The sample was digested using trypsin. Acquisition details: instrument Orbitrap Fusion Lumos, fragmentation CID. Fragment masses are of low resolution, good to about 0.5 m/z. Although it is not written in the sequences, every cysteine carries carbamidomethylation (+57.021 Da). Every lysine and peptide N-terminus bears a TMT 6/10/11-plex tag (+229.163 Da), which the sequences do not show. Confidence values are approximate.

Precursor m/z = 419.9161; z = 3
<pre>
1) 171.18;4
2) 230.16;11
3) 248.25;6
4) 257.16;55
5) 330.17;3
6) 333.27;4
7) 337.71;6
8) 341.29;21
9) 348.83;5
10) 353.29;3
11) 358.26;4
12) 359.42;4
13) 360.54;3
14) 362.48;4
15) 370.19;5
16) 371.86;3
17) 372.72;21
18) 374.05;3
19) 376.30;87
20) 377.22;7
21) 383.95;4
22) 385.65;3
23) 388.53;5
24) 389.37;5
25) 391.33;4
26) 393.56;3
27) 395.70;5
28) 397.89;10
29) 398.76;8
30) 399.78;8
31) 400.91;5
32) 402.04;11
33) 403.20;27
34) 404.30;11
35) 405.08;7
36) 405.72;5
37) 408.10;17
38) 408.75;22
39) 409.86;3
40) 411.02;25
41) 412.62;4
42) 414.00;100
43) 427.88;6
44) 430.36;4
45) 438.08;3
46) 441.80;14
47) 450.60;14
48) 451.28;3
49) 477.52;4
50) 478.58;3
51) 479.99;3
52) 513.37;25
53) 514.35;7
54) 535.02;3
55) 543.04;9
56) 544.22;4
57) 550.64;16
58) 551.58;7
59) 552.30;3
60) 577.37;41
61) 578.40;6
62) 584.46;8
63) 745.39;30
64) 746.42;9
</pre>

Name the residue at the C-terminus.
K = lysine.

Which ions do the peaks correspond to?
376.30 y1 +K; 513.37 y2 +H; 257.16 y2(2+); 584.46 y3 +A; 341.29 y4(2+) +P; 450.60 y6(2+) +AF; 430.36 b2 +EA; 577.37 b3 +F; 745.39 b5 +PA; 441.80 b6(2+) +H; 358.26 y1-H2O; 414.00 parent-H2O(3+); 377.22 y1+i; 514.35 y2+i; 578.40 b3+i; 746.42 b5+i

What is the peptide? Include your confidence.
EAFPAHK
P(correct): 99%